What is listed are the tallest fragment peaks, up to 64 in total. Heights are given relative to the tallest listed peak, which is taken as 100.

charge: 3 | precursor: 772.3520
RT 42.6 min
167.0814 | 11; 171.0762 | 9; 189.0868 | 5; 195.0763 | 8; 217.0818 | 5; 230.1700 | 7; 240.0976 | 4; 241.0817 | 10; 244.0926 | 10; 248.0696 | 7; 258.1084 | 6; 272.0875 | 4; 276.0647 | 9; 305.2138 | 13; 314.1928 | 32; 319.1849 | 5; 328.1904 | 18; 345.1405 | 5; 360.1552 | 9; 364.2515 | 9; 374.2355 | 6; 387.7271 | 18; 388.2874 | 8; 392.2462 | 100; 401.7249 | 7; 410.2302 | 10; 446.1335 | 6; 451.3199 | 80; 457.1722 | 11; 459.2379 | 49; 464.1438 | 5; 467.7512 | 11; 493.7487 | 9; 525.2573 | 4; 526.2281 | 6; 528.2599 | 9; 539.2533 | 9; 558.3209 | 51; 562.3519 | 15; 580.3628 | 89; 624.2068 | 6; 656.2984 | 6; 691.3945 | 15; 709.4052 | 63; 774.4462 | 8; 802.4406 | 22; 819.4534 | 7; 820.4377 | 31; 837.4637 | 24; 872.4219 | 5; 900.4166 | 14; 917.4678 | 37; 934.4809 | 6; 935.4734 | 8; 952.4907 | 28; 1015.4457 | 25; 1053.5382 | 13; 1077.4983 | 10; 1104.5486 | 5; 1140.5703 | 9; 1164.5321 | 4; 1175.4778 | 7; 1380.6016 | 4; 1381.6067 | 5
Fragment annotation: ST-H2O internal = 171.0762, ST internal = 189.0868, TD internal = 217.0818, QE-H2O internal = 240.0976, DQ internal = 244.0926, C(cam)S internal = 248.0696, QE internal = 258.1084, DC(cam) internal = 276.0647, tag ion = 305.2138, TDQ internal = 345.1405, PFD internal = 360.1552, a(1) = 364.2515, b(1) = 392.2462, y(4)-H2O²⁺ = 410.2302, y(1) = 451.3199, DC(cam)ST internal = 464.1438, b(3)-H3PO4 = 558.3209, y(2)-H2O = 562.3519, y(2) = 580.3628, PS(ph)PFD internal = 624.2068, b(3) = 656.2984, y(3)-H2O = 691.3945, y(3) = 709.4052, b(5)-H3PO4 = 802.4406, y(4)-H2O = 819.4534, y(4)-NH3 = 820.4377, y(4) = 837.4637, a(5) = 872.4219, b(5) = 900.4166, b(6)-H3PO4 = 917.4678, y(5)-H2O = 934.4809, y(5) = 952.4907, b(6) = 1015.4457, y(6) = 1053.5382, b(7)-H3PO4 = 1077.4983, y(7) = 1140.5703, b(8)-H3PO4 = 1164.5321, b(7) = 1175.4778, b(10)-H3PO4 = 1380.6016, b(10)-H3PO4 isotope = 1381.6067
Proposed sequence: (tmtpro)-SPS(ph)PFDC(cam)STDQEEK(tmtpro) - strong, 95%
Chemical formula: C82[13C]14H150N19[15N]4O38PS
Intensity explained: 74%
Bond coverage: 11 of 13
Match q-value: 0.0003
Protein: Chromodomain-helicase-DNA-binding protein 6 (CHD6, Q8TD26)
Position in protein: 34-47
Species: Homo sapiens
Observed mass: 2314.034 Da
Order not fixed by the main ion series: P2-S3, P4-F5

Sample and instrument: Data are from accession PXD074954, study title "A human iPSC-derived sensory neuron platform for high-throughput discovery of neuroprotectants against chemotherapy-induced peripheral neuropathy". Source organism: Homo sapiens. The protein sample was treated with trypsin for digestion. Setup: Orbitrap Ascend, HCD.